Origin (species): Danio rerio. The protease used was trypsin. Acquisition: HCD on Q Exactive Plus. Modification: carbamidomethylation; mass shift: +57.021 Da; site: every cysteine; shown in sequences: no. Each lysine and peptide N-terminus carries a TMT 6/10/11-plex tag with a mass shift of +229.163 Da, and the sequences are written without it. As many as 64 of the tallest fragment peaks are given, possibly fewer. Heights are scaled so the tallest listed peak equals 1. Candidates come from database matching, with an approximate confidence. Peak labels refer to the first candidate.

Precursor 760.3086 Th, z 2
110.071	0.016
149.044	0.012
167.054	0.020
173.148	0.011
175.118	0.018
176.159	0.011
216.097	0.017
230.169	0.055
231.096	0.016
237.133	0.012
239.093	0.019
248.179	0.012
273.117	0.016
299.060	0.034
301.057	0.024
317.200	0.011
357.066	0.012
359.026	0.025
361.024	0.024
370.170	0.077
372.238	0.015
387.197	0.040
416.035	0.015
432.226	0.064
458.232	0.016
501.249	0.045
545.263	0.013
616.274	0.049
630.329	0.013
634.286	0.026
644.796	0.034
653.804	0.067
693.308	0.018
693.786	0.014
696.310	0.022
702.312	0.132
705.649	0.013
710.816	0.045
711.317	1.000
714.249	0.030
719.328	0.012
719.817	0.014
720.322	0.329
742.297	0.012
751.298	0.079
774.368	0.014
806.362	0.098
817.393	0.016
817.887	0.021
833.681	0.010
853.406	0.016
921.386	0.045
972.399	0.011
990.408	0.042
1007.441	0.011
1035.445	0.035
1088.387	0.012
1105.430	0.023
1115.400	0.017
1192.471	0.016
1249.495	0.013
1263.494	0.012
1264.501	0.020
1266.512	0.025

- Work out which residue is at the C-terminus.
  Aspartate, D.

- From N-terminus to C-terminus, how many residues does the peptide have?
  Peptide length = 12 residues.

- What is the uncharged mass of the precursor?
  It is 1518.603 Da, since (m/z − 1.00728) × 2 gives that value.

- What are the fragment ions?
  230.169 tag ion | 273.117 y2-NH3+ | 317.200 b1+ | 370.170 y3-NH3+ | 387.197 y3+ | 432.226 b2+ | 458.232 y4+ | 501.249 b3-H3PO4+ | 545.263 y5+ | 616.274 b4-H3PO4+ | 644.796 b11-H3PO4++ | 693.786 b11++ | 711.317 precursor-H3PO4++ | 714.249 b4+ | 719.328 y7+ | 751.298 precursor-H2O++ | 806.362 y8+ | 921.386 y9+ | 990.408 y10-H3PO4+ | 1035.445 b9-H3PO4+ | 1088.387 y10+ | 1105.430 y11-H3PO4+ | 1115.400 b9-H2O+

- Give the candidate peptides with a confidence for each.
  {"SDS(ph)DSSSSAPRD": "99%"}

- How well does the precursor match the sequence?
  Computed m/z 760.3092, giving -0.8 ppm error.

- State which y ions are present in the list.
  y3, y4, y5, y7, y8, y9 and y10.

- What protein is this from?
  Choline/ethanolaminephosphotransferase 1 (cept1a, B8JLM0), residues 12 to 23.

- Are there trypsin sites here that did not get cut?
  1; cleavage was missed after R11.